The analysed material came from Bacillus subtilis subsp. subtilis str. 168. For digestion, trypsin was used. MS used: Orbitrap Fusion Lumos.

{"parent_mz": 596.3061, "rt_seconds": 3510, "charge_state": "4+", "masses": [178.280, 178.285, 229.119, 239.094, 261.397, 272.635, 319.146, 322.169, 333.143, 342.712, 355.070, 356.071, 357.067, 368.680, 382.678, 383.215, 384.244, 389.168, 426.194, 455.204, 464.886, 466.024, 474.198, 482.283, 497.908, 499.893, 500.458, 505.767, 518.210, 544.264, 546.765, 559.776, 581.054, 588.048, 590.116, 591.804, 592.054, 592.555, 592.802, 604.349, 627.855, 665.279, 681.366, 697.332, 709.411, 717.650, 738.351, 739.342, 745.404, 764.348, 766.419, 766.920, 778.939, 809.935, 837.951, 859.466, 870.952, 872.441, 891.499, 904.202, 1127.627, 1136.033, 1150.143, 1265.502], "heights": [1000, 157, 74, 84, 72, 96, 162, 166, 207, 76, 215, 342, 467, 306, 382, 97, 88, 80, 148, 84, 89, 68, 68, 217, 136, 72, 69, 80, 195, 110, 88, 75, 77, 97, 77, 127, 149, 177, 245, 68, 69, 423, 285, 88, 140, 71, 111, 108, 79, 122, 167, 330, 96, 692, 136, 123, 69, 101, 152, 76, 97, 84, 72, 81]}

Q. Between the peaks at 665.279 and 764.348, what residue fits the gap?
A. The gap amounts to 99.069; the matching residue is valine (V) at residue mass 99.068.

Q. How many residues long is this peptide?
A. Number of residues: 21.

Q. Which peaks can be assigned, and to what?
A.
y8	891.499
y10	1127.627
y12++	681.366
y14++	766.419
y15++	809.935
y16++	859.466
b3	389.168
b4	518.210
b5	665.279
b5++	333.143
b6	764.348
b6++	382.678
b7++	426.194
b10++	546.765
b12+++	464.886
b13+++	497.908
precursor-H2O++++	591.804
precursor-NH3++++	592.054

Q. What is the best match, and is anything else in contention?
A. NHHEFVSGLAYHVVSM(+15.99)LNLAK
Certainty: 99%

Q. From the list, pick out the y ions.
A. y8, y10, y12, y14, y15 and y16.